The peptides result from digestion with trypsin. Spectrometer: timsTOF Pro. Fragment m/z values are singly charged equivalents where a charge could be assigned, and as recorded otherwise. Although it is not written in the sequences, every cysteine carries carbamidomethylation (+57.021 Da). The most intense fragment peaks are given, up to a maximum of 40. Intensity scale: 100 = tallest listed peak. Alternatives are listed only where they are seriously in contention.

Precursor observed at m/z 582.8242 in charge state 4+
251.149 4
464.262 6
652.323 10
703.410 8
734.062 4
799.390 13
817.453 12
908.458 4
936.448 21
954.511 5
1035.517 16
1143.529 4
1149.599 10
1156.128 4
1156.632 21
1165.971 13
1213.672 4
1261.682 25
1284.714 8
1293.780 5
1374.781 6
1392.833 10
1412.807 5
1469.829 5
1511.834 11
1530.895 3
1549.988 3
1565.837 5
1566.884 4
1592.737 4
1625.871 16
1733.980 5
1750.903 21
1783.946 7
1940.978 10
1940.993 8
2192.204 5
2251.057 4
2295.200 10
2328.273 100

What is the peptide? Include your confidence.
HLNVMGFHVILIHNWELKK
ID confidence: very strong, 99%

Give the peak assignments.
251.149 = b2; 464.262 = b4; 652.323 = b6; 703.410 = y5; 799.390 = b7; 817.453 = y6; 908.458 = a8; 936.448 = b8; 954.511 = y7; 1035.517 = b9; 1261.682 = b11; 1374.781 = b12; 1392.833 = y11; 1511.834 = b13; 1625.871 = b14; 1733.980 = y14; 1940.993 = b16; 2328.273 = precursor

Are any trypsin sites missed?
Missed cleavage count: 1; located after K18.

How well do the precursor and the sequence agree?
The deviation from the calculated m/z of 582.8254 is -2.1 ppm.